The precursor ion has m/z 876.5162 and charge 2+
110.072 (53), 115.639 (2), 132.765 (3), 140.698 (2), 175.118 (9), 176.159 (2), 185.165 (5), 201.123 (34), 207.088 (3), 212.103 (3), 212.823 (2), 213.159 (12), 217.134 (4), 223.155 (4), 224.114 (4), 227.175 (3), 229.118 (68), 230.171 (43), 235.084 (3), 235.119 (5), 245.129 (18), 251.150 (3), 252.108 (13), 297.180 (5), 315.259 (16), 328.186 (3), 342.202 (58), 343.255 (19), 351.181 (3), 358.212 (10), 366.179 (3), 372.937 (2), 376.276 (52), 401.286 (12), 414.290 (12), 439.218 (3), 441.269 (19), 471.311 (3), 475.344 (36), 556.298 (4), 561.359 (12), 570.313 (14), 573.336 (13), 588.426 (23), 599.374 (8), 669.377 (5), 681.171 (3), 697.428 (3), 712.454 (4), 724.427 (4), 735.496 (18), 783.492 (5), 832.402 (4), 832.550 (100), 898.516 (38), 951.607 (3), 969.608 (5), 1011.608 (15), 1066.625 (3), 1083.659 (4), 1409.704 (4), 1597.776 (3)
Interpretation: DILVEVNHPFIVK(tmt), firm, 99%
Molecular formula: C80[13C]4H135N18[15N]O21; Precursor error: -0.3 ppm; Precursor neutral mass: 1751.018 Da; Residues whose order the peaks leave open: D1-I2
Ions assigned: y5+ (832.55), b2+ (229.12), b3+ (342.20), immonium H (110.07), y1+ (376.28), tag ion (230.17), y2+ (475.34), a2+ (201.12), y3+ (588.43), b4+ (441.27), int(PF) (245.13), y4+ (735.50), b5+ (570.31), int(NH) (252.11), int(LV) (213.16), int(PFI) (358.21), int(HP) (235.12), b6+ (669.38), int(LV-CO) (185.17), y6+ (969.61), int(PF-CO) (217.13), y7+ (1083.66), int(NH-CO) (224.11), int(IL) (227.18), y7-NH3+ (1066.63), int(VEV) (328.19)

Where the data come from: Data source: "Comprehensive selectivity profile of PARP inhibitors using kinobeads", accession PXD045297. Species of origin: Homo sapiens. Experimental condition: material: lysate mix of HEK293, K-562, HepG2 cells and placenta; method: kinobeads pull-down, TMT labelled. Peptides were produced with trypsin as the protease.